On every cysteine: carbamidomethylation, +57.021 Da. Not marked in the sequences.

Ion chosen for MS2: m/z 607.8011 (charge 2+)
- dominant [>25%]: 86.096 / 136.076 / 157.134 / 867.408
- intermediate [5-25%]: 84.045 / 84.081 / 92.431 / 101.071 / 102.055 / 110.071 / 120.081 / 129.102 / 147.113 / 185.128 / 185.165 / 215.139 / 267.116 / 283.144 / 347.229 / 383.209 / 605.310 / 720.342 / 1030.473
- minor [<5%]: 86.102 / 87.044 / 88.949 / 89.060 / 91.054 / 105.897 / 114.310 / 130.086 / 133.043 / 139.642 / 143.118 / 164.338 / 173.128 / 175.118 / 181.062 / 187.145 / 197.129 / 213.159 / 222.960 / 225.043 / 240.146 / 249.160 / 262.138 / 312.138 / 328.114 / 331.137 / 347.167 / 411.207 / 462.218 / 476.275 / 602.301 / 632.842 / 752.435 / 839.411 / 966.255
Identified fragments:
| m/z | ion |
|---|---|
| 147.113 | y1 |
| 347.229 | y3 |
| 476.275 | y4 |
| 605.310 | y5 |
| 720.342 | y6 |
| 867.408 | y7 |
| 1030.473 | y8 |
| 185.128 | b2 |
| 129.102 | y1-H2O |
| 130.086 | y1-NH3 |
| 157.134 | a2 |
| 84.045 | immonium E-H2O |
| 84.081 | immonium K-NH3 |
| 86.096 | immonium L/I |
| 102.055 | immonium E |
| 120.081 | immonium F |
| 136.076 | immonium Y |
Peptide candidates:
  ALYFDEESLK (0.99)
PTMs: none
Formula: C56H83N11O19
Error: +0.8 ppm
Share of listed intensity explained: 74%
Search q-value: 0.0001
Source protein: Nucleoside triphosphate pyrophosphatase (HP_1240, O25838)
Measured neutral mass: 1213.588 Da
Order not shown by the fragments: A1-L2, S8-L9

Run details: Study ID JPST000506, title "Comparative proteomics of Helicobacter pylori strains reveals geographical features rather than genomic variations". Sample details: organism: Helicobacter pylori. Proteins were digested with trypsin.